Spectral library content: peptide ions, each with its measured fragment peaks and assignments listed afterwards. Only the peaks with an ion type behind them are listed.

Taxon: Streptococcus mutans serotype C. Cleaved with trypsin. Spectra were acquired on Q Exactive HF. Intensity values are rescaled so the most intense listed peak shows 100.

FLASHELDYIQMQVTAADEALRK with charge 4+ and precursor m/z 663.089
pic 233.164 / 38 (a2)
pic 260.106 / 33 (internal QM)
pic 261.159 / 11 (b2)
pic 388.164 / 10 (internal QMQ)
pic 425.178 / 9 (internal ASHE)
pic 487.334 / 13 (y4)
pic 487.766 / 15 (y9++)
pic 537.301 / 11 (y10++)
pic 592.325 / 8 (y11-H2O++)
pic 592.820 / 16 (y11-NH3++)
pic 601.329 / 8 (y11++)
pic 616.377 / 27 (y5)
pic 666.850 / 18 (y12++)
pic 685.329 / 14 (b6)
pic 721.874 / 16 (y13-H2O++)
pic 722.369 / 26 (y13-NH3++)
pic 730.880 / 11 (y13++)
pic 731.400 / 35 (y6)
pic 802.440 / 44 (y7)
pic 873.477 / 46 (y8)
pic 913.440 / 62 (b8)
pic 974.525 / 100 (y9)
pic 1048.508 / 15 (a9)
pic 1058.494 / 10 (b9-H2O)
pic 1073.592 / 51 (y10)
pic 1076.501 / 73 (b9)
pic 1184.630 / 8 (y11-NH3)
pic 1189.584 / 17 (b10)
pic 1201.652 / 21 (y11)
pic 1332.687 / 9 (y12)
ID confidence: near certain

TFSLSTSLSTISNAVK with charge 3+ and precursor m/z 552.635
pic 120.081 / 96 (imm(F))
pic 129.102 / 22 (y1-H2O)
pic 130.086 / 12 (y1-NH3)
pic 147.112 / 21 (y1)
pic 173.128 / 33 (internal SL-CO)
pic 201.123 / 21 (internal SL)
pic 202.082 / 9 (internal SN)
pic 221.128 / 100 (a2)
pic 246.181 / 9 (y2)
pic 249.123 / 27 (b2)
pic 270.145 / 9 (internal SLS-H2O)
pic 273.119 / 22 (internal SNA)
pic 288.155 / 8 (internal SLS)
pic 317.217 / 7 (y3)
pic 318.144 / 18 (b3-H2O)
pic 336.153 / 11 (b3)
pic 372.189 / 8 (internal SNAV)
pic 386.202 / 7 (internal ISNA)
pic 518.294 / 53 (y5)
pic 631.374 / 30 (y6)
pic 706.342 / 7 (b7-H2O)
pic 732.424 / 30 (y7)
pic 819.455 / 46 (y8)
ID confidence: near certain